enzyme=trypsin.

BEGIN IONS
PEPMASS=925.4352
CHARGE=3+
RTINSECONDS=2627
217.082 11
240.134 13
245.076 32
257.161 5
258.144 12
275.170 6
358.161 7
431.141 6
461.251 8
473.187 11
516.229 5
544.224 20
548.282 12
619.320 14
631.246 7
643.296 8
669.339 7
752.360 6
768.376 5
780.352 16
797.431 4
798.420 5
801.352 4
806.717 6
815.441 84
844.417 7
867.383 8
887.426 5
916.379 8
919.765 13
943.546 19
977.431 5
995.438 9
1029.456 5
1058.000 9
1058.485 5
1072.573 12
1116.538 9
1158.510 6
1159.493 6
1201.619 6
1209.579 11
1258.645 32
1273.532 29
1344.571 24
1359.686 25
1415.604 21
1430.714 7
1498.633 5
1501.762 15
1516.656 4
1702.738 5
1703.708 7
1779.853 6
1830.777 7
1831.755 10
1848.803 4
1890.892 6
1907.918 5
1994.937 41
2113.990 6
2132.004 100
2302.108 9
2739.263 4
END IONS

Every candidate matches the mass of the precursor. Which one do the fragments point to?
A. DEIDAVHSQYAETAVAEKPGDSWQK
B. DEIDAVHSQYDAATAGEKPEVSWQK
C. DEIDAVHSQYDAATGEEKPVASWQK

C, namely DEIDAVHSQYDAATGEEKPVASWQK. The b and y ions that match come to 17 for A, 25 for B and 31 for C.

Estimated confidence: very strong
Fragment matches:
275.17,y2
461.25,y3
548.28,y4
619.32,y5
815.44,y7
1072.57,y9
1201.62,y10
1258.65,y11
1359.69,y12
1430.71,y13
1501.76,y14
1779.85,y16
1907.92,y17
1994.94,y18
2132.00,y19
2302.11,y21
245.08,b2
358.16,b3
473.19,b4
544.22,b5
643.30,b6
780.35,b7
867.38,b8
995.44,b9
1158.51,b10
1273.53,b11
1344.57,b12
1415.60,b13
1516.66,b14
1831.76,b17
916.38,b17^2
257.16,y2-H2O
258.14,y2-NH3
797.43,y7-H2O
798.42,y7-NH3
1890.89,y17-NH3
2113.99,y19-H2O
1058.00,y19-NH3^2
977.43,b9-H2O
1498.63,b14-H2O
217.08,a2
516.23,a5
752.36,a7
919.77,p-NH3^3
669.34,internal PVASWQ